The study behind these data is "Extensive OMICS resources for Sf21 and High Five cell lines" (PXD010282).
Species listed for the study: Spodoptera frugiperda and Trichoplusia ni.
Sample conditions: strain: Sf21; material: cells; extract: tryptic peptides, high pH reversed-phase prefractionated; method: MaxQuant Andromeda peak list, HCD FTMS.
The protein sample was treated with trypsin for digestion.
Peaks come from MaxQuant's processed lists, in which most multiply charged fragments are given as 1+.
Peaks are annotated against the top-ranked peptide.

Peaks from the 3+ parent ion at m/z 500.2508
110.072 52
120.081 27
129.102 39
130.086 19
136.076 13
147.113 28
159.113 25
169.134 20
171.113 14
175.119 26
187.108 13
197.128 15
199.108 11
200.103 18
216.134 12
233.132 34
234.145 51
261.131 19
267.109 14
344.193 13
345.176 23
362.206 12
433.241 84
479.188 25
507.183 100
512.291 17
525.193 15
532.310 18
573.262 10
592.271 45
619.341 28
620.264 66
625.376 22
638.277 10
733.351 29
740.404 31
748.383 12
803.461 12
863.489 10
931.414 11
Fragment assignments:
immonium H	110.07
y1-H2O	129.10
y1-NH3	130.09
y1	147.11
int(SV-CO)	159.11
int(VA)	171.11
int(SV)	187.11
int(AQ)	200.10
y2-H2O	216.13
y2	234.15
int(EH)	267.11
y3-H2O	344.19
y3-NH3	345.18
y3	362.21
y4	433.24
b4-H2O	507.18
b4	525.19
y5	532.31
y6	619.34
b5-H2O	620.26
b5	638.28
b6-H2O	733.35
y7	748.38
Assignment: EEEHILESVAQSK - confident, 99%
PTMs: none | Formula: C63H103N17O25 | Bonds covered: 9 of 12 | Observed mass: 1497.731 Da